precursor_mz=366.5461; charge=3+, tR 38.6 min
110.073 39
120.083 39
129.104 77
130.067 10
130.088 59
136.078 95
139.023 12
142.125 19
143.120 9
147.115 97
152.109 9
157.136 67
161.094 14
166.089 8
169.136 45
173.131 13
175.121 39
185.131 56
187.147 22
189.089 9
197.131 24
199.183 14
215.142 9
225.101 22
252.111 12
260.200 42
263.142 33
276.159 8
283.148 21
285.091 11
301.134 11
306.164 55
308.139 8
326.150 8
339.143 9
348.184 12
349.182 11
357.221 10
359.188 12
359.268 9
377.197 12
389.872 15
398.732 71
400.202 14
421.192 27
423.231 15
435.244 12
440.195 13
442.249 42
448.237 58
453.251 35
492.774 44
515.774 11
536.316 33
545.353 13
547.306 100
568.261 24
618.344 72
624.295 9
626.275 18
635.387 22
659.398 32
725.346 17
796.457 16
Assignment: LTSHNWVLK 99%
Error: +12.3 ppm
Matched intensity: 36%
Bond coverage: 8 of 8
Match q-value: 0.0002
Protein: Thiol reductant ABC exporter subunit CydC (cydC, A0AAW9JLA8)
Position in protein: 99-107
Stretches of unproven order: none
Fragment matches: 110.073 (immonium H) | 129.104 (y_1-18) | 130.088 (y_1-17) | 147.115 (y_1) | 187.147 (a_2) | 197.131 (b_2-18) | 215.142 (b_2) | 260.200 (y_2) | 308.139 (internal TSH-18) | 326.150 (internal TSH) | 339.143 (internal SHN) | 359.268 (y_3) | 398.732 (y_6^2) | 400.202 (internal NWV) | 440.195 (internal TSHN) | 442.249 (y_7^2) | 492.774 (y_8^2) | 545.353 (y_4) | 659.398 (y_5) | 796.457 (y_6)

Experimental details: Protease used: trypsin. Instrument used: Q Exactive HF-X. Fragmentation used: HCD.